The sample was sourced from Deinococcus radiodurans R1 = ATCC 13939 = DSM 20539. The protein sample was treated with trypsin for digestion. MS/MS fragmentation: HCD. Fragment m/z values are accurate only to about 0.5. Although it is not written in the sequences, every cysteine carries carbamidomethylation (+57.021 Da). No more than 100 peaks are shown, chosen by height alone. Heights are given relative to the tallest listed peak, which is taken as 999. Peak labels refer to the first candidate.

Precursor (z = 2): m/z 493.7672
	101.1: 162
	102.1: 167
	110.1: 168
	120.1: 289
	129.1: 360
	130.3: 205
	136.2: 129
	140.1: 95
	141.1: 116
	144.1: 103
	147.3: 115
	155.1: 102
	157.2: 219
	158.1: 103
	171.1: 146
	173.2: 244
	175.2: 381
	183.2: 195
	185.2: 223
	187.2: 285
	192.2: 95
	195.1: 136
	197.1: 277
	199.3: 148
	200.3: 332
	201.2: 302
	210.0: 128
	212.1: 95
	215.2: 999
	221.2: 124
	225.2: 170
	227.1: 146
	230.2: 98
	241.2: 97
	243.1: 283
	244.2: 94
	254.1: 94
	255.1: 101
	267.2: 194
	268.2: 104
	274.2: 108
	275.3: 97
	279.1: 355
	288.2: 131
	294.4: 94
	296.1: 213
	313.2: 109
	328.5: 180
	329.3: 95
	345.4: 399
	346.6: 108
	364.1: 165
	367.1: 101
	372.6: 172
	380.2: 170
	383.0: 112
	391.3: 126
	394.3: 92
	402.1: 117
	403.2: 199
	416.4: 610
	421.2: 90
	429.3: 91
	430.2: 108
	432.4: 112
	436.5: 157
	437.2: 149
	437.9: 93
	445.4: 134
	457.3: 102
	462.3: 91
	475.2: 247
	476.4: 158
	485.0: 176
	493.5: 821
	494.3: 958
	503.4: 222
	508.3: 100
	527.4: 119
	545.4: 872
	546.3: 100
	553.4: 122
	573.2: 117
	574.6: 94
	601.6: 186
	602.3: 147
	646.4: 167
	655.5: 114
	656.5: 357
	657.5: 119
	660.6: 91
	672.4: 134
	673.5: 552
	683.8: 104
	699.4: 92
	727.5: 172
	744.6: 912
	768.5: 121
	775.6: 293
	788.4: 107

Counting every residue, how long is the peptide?
Its length is 9 residues.

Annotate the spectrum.
a1 102.1
y1-H2O 157.2
y1 175.2
a2 215.2
b2-H2O 225.2
b2 243.1
y2 288.2
y3 345.4
y4 416.4
parent-H2O++ 485.0
y5 545.4
y5 isotope 546.3
y6 673.5
b7 699.4
y7 744.6

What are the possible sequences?
ELAQEAGLR, probability 0.99

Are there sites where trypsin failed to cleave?
Missed cleavages: none.

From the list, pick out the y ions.
y1, y2, y3, y4, y5, y6 and y7.